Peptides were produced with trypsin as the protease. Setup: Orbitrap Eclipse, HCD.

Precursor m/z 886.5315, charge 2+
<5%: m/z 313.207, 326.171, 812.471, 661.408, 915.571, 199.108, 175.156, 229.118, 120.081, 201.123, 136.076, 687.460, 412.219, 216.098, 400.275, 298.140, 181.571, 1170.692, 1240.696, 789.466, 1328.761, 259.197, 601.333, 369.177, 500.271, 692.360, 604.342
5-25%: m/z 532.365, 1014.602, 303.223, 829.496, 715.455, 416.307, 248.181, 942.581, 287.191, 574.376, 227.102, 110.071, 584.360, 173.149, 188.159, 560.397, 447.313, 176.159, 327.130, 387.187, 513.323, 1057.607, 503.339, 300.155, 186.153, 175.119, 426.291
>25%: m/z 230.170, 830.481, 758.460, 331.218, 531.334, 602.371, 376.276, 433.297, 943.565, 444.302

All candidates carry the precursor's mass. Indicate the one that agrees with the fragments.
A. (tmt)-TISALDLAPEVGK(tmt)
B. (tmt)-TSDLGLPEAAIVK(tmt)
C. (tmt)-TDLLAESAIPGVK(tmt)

A fits best.

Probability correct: 99%
Interpreted peaks: 230.170 [tag ion]; 830.481 [b6]; 758.460 [y5]; 331.218 [b1]; 531.334 [b3]; 602.371 [b4]; 376.276 [y1]; 433.297 [y2]; 943.565 [b7]; 444.302 [b2]; 532.365 [y3]; 1014.602 [b8]; 303.223 [a1]; 829.496 [y6]; 715.455 [b5]; 416.307 [a2]; 942.581 [y7]; 574.376 [a4]; 227.102 [PE internal]; 584.360 [b4-H2O]; 387.187 [SALD internal]; 513.323 [b3-H2O]; 1057.607 [y8]; 503.339 [a3]; 300.155 [ALD internal]; 426.291 [b2-H2O]; 326.171 [PEV internal]; 812.471 [b6-H2O]; 661.408 [y4]; 915.571 [a7]; 199.108 [PE-CO internal]; 229.118 [LD internal]; 201.123 [IS internal]; 687.460 [a5]; 298.140 [APE internal]; 1170.692 [y9]; 1240.696 [b10]; 1328.761 [y11]